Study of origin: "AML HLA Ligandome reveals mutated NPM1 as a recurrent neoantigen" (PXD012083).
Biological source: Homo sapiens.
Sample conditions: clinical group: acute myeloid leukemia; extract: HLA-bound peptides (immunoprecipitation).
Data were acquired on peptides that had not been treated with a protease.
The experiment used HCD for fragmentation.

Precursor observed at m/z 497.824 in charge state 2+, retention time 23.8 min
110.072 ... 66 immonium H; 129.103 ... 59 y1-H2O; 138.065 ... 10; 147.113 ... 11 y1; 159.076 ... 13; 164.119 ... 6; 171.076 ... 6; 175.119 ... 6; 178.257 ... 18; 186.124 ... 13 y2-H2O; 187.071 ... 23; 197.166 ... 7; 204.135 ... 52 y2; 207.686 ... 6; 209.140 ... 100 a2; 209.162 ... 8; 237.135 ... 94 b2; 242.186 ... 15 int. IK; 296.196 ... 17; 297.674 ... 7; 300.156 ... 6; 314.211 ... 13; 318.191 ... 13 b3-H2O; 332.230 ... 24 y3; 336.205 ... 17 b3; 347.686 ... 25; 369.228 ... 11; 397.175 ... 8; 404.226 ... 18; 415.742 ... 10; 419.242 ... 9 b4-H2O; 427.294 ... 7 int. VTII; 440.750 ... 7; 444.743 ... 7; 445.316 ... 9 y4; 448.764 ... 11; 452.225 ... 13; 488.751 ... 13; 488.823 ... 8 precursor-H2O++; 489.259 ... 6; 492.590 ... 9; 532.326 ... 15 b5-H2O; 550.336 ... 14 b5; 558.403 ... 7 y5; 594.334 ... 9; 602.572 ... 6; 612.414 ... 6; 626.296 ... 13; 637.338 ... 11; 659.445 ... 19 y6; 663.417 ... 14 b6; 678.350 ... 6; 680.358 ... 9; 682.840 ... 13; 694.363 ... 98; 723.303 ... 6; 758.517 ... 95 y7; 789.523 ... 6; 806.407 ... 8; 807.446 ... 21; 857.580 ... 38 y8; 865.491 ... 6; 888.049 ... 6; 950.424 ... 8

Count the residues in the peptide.
9 amino acid residues.

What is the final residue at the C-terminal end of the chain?
The residue is lysine (K).

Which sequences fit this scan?
1) HVVTIIKGK - 99%

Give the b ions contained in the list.
b2, b3, b5 and b6.

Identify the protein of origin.
Protein arginine N-methyltransferase 1 (PRMT1, Q99873), residues 137 to 145.

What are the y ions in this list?
y1, y2, y3, y4, y5, y6, y7 and y8.

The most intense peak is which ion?
m/z 209.140 = a2; the first 2 residues (HV), charge 1+, minus CO.